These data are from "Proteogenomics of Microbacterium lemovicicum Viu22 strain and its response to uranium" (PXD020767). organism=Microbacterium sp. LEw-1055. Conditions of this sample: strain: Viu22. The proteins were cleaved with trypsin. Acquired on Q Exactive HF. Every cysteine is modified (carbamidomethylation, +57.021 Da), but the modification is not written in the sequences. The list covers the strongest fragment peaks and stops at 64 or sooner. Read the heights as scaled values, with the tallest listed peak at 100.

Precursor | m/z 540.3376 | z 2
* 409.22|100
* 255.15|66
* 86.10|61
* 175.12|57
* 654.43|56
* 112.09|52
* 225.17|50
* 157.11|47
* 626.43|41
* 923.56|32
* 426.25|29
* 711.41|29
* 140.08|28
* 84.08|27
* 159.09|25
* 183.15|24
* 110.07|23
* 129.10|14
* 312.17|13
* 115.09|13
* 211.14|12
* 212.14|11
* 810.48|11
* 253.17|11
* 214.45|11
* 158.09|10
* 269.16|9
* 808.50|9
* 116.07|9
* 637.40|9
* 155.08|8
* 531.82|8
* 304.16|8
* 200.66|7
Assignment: RLVTAIPGPR
ID confidence: secure, 99%
Modified residues: none
Matched intensity: 74%
Backbone bonds with an ion: 6 of 9
Precursor neutral mass: 1078.661 Da
Explained peaks:
86.10: imm. L/I
112.09: imm. R-NH3
155.08: int PG
157.11: y1-H2O
158.09: y1-NH3
175.12: y1
183.15: int IP-CO
211.14: int IP
253.17: b2-NH3
255.15: y2-NH3
312.17: y3-NH3
409.22: y4-NH3
426.25: y4
531.82: prec-NH3(2+)
626.43: a6
637.40: b6-NH3
654.43: b6
711.41: y7
808.50: b8
810.48: y8
923.56: y9